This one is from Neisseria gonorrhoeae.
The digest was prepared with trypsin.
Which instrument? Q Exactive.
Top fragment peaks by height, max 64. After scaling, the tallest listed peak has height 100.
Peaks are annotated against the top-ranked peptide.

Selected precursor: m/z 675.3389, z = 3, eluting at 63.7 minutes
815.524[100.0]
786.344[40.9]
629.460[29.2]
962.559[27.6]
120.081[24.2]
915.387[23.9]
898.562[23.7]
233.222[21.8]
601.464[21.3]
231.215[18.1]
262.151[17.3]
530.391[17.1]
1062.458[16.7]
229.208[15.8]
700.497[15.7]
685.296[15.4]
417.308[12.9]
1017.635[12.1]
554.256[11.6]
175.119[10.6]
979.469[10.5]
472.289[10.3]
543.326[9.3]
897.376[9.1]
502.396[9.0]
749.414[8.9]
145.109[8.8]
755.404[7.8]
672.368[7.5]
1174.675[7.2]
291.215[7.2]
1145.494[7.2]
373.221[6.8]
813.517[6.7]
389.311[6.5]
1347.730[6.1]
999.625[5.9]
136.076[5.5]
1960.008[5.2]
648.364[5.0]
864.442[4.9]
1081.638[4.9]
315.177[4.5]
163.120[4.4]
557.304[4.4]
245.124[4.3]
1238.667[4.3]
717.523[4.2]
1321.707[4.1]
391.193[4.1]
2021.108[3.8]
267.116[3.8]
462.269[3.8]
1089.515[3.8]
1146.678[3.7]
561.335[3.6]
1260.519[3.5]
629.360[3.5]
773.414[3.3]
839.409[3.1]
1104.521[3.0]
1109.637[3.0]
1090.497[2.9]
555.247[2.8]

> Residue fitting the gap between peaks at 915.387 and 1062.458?
Difference 147.071, in line with phenylalanine (F) (residue mass 147.068).

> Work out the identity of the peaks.
175.119 -> y1 +R, 262.151 -> y2 +S, 391.193 -> y3 +E, 554.256 -> y4 +Y, 685.296 -> y5 +M, 786.344 -> y6 +T, 915.387 -> y7 +E, 1062.458 -> y8 +F, 417.308 -> b1 +(+144.10)-K(+144.10), 530.391 -> b2 +L, 629.460 -> b3 +V, 700.497 -> b4 +A, 815.524 -> b5 +D, 962.559 -> b6 +M(+15.99), 1109.637 -> b7 +F, 1238.667 -> b8 +E, 245.124 -> y2-NH3, 897.376 -> y7-H2O, 1145.494 -> y9-CH4SO, 1260.519 -> y10-CH4SO, 898.562 -> b6-CH4SO, 1174.675 -> b8-CH4SO, 1321.707 -> b9-H2O, 389.311 -> a1, 502.396 -> a2, 601.464 -> a3, 1081.638 -> a7, 120.081 -> immonium F, 136.076 -> immonium Y, 145.109 -> whole tag

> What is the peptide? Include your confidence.
(+144.10)-K(+144.10)LVADM(+15.99)FETMYESR
Match confidence: 99%
Also possible: nothing close

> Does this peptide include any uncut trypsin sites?
1, namely after K1.